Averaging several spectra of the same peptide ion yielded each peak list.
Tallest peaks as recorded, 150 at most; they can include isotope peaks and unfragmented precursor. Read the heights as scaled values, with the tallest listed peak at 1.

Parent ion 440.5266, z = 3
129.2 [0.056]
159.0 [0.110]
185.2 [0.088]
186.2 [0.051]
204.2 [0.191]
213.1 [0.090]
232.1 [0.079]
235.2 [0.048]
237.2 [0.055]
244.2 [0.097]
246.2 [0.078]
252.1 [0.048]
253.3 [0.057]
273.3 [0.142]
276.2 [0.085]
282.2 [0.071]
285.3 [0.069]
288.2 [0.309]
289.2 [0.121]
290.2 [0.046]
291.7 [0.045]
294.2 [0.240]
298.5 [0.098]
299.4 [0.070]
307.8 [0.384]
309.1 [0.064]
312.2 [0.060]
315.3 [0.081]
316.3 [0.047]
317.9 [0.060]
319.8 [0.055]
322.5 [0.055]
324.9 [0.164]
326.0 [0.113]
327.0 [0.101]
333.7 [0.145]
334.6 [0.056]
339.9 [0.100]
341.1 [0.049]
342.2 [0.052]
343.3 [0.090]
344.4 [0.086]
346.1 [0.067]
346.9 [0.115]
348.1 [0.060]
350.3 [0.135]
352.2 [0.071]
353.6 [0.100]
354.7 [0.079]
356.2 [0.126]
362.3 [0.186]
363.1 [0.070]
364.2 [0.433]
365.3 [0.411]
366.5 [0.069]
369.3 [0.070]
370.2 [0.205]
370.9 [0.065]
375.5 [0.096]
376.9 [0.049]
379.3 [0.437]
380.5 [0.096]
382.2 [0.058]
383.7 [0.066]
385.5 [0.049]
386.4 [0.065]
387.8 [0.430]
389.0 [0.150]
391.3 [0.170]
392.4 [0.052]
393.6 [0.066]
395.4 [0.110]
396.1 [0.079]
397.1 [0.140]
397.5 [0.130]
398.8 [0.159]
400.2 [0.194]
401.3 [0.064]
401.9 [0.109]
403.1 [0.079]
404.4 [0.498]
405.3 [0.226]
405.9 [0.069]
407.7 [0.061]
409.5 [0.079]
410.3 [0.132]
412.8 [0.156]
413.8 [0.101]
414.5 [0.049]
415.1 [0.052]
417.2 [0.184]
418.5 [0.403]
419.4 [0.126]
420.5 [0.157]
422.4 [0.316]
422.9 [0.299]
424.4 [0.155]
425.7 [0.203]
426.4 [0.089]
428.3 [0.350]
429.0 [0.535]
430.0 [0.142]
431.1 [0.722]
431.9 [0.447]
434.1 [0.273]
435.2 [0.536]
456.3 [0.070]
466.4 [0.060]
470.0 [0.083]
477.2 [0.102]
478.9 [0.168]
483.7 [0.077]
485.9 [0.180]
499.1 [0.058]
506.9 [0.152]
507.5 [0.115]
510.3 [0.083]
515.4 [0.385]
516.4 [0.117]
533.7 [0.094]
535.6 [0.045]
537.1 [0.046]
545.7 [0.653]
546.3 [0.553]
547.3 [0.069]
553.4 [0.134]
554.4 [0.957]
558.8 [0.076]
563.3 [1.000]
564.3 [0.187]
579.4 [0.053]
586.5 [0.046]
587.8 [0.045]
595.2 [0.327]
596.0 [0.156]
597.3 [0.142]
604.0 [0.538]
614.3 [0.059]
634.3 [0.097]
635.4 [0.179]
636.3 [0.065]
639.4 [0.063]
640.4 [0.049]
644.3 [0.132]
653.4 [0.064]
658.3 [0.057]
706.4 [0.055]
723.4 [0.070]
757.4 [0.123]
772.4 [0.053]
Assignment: IVHC[Carbamidomethyl]SC[Carbamidomethyl]QAC[Carbamidomethyl]GK
Chance of being right: 99%
Other possibilities: none close
Modified residues: carbamidomethylation on C4, carbamidomethylation on C6 and carbamidomethylation on C9 | Formula: C51H86N18O17S3 | Monoisotopic mass: 1318.5580 Da | Share of listed intensity explained: 24% | Cleavages seen: 9 of 10 | Taxon: Rattus norvegicus | Stretches of unproven order: G10-K11
What each peak is: a2+ = 185.2 | y2+ = 204.2 | b2+ = 213.1 | b3+ = 350.3 | y6++ = 362.3 | y3+ = 364.2 | b6++ = 379.3 | y4+ = 435.2 | b8++ = 478.9 | y8++ = 485.9 | b4+ = 510.3 | y9++ = 554.4 | y5+ = 563.3 | y5+ iso1 = 564.3 | b5+ = 597.3 | y10++ = 604.0 | y6+ = 723.4 | b6+ = 757.4

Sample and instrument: Sample origin: Rattus norvegicus. Precursors were fragmented using CID. Fragment tolerance: 0.5 m/z.